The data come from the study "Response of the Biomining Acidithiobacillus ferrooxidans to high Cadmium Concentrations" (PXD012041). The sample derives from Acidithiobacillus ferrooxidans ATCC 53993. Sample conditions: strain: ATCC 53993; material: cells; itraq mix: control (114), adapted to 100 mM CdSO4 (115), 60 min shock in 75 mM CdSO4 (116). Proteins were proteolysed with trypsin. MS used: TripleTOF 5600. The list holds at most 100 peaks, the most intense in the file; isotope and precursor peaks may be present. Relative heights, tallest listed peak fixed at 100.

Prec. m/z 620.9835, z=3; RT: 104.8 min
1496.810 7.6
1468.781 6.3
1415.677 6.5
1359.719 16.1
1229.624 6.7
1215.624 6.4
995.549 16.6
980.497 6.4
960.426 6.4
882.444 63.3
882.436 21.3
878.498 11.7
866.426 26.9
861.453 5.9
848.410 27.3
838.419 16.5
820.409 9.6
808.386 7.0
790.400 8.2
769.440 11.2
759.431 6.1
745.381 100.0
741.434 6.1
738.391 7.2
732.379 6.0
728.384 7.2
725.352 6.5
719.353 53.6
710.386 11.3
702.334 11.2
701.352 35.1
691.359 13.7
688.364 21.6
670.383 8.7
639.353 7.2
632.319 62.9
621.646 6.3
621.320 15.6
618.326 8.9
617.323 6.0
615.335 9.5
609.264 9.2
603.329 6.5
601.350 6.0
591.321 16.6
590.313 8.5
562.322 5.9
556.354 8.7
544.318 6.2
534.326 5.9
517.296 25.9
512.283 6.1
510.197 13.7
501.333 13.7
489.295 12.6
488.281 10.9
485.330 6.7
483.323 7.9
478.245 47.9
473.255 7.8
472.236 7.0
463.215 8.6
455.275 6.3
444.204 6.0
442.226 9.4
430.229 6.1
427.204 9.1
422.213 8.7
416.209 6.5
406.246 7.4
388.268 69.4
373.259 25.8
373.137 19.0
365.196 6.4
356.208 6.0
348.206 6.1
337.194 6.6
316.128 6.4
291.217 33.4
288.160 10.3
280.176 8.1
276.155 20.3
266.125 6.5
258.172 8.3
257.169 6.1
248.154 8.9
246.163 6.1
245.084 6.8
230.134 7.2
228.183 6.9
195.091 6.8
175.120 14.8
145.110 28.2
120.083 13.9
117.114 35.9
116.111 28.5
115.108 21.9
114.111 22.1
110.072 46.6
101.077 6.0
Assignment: [iTRAQ4plex]-MLQDSFIHGAEDVVR
Confidence in the match: 0.99
Modified residues: an iTRAQ 4-plex tag on the N-terminus
Chemical formula: C78[13C]3H129N22[15N]O25S
Calculated mass: 1859.9322 Da
Precursor mass error: -1.9 ppm
Matched intensity: 51%
Cleavages seen: 12 of 14
From protein: Chaperone protein HscA homolog (hscA, B5ENY5)
Protein positions: 515-529
Residues the ladder does not order: L2-Q3
Matched peaks: 175.12 y1 | 373.26 y3 | 488.28 y4 | 617.32 y5 | 688.36 y6 | 745.38 y7 | 882.44 y8 | 1229.62 y11 | 276.16 b1 | 517.30 b3 | 632.32 b4 | 719.35 b5 | 866.43 b6 | 701.35 b5-H2O | 702.33 b5-NH3 | 848.41 b6-H2O | 248.15 a1 | 489.30 a3 | 691.36 a5 | 266.13 HGA internal | 373.14 GAED internal | 110.07 immonium H | 120.08 immonium F | 145.11 whole tag | 114.11 reporter | 115.11 reporter | 116.11 reporter | 117.11 reporter